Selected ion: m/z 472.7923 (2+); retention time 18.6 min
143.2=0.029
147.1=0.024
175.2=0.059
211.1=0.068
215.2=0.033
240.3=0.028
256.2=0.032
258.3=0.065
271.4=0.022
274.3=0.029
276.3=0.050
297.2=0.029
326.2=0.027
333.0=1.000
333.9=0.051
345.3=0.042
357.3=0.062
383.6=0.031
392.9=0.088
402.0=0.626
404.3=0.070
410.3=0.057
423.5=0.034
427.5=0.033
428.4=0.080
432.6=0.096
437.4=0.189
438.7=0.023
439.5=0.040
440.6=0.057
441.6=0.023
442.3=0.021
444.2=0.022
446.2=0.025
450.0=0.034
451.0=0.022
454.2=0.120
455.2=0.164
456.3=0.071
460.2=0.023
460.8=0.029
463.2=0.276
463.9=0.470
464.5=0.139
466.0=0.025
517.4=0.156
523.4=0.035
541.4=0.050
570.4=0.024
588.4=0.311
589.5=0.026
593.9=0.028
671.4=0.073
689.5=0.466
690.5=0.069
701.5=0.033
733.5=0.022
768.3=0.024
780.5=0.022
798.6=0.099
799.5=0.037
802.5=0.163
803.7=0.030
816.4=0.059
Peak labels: y1 +K at 147.1, y2 +E at 276.3, y3 +K at 404.3, y4 +L at 517.4, y5 +A at 588.4, y6 +T at 689.5, y7 +L at 802.5, y7++ at 402.0, y8++ +A at 437.4, b2 +AA at 143.2, b3 +L at 256.2, b4 +T at 357.3, b5 +A at 428.4, b6 +L at 541.4, b8 +KE at 798.6, y2-H2O at 258.3, y5-H2O at 570.4, y7-H2O++ at 392.9, b5-H2O at 410.3, b6-H2O at 523.4, b8-H2O at 780.5, precursor-H2O++ at 463.9, y5 13C at 589.5, y6 13C at 690.5, b8 13C at 799.5, y7 13C at 803.7
Peptide call: AALTALKEK [0.99]
Mods: none; Explained intensity: 53%; Cleavages seen: 8 of 8; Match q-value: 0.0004; Precursor neutral mass: 943.570 Da

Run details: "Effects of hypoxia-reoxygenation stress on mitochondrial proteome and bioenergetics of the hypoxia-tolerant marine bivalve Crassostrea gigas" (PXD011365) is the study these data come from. Source organism: Magallana gigas. Conditions of this sample: material: gill mitochondria. Enzymatic digestion was performed using trypsin. The fragmentation method was CID. Fragment m/z values are accurate only to about 0.5.